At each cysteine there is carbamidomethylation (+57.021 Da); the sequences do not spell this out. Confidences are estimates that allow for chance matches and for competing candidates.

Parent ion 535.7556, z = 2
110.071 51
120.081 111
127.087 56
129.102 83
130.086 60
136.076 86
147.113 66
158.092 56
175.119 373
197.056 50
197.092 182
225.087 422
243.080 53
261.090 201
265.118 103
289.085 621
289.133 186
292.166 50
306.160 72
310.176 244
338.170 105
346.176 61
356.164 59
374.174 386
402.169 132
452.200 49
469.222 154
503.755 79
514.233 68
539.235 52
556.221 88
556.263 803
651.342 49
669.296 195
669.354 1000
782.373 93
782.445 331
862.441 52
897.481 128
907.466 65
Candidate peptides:
1. (ac)-MDILSYMR: secure
Monoisotopic mass: 1069.4936 Da; Explained intensity: 33%; Source protein: Glutathione peroxidase 3 (GPX3, P22352); Order not shown by the fragments: M1-D2, L4-S5
Fragment matches: Y immonium = 136.076 | y1-NH3 = 158.092 | y1 = 175.119 | a2 = 261.090 | b2 = 289.085 | y2-NH3 = 289.133 | y2 = 306.160 | a3 = 374.174 | b3 = 402.169 | y3-NH3 = 452.200 | y3 = 469.222

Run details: Sample species: Homo sapiens. Sample details: clinical group: histologically normal; time: adult; material: adrenal gland; extract: SDS-PAGE gel protein fractionation; method: gel fractionation, LTQ Orbitrap Elite; fraction: 20. Digestion was done with trypsin. Fragmentation: HCD.